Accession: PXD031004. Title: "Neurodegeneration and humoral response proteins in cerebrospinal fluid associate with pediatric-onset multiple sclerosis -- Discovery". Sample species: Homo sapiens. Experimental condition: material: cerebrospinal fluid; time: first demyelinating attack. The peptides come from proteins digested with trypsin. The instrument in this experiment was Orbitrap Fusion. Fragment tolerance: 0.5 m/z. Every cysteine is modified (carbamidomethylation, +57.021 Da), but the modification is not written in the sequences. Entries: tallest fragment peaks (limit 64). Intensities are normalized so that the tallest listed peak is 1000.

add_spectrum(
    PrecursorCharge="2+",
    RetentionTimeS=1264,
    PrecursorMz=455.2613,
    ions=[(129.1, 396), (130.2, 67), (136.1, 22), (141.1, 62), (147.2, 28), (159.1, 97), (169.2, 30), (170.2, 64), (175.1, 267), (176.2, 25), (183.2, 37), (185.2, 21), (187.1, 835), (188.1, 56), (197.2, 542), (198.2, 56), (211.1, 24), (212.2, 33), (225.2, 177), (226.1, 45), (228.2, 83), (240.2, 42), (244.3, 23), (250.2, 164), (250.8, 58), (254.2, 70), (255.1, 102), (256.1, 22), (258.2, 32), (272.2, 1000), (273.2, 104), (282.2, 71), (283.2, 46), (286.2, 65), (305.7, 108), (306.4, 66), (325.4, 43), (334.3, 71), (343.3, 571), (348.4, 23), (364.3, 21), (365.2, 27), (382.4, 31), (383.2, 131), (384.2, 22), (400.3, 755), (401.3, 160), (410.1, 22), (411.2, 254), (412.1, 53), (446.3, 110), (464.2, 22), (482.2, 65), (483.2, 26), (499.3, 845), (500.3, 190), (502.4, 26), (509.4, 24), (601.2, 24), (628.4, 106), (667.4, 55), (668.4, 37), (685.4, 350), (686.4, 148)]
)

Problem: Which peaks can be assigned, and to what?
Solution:
175.1	y1 +R
272.2	y2 +P
400.3	y3 +K
499.3	y4 +V
250.2	y4^2
628.4	y5 +E
685.4	y6 +G
343.3	y6^2
225.2	b2 +[Gln->pyro-Glu]-QI
282.2	b3 +G
411.2	b4 +E
255.1	y2-17
305.7	y5-18^2
667.4	y6-18
197.2	a2
383.2	y3-17 or a4
446.3	precursor-18^2
401.3	y3 isotope
412.1	b4 isotope
500.3	y4 isotope
686.4	y6 isotope

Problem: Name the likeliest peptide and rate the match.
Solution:
* [Gln->pyro-Glu]-QIGEVKPR | confident, 99%

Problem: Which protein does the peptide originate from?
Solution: Fractalkine (CX3CL1, P78423), residues 106 to 113.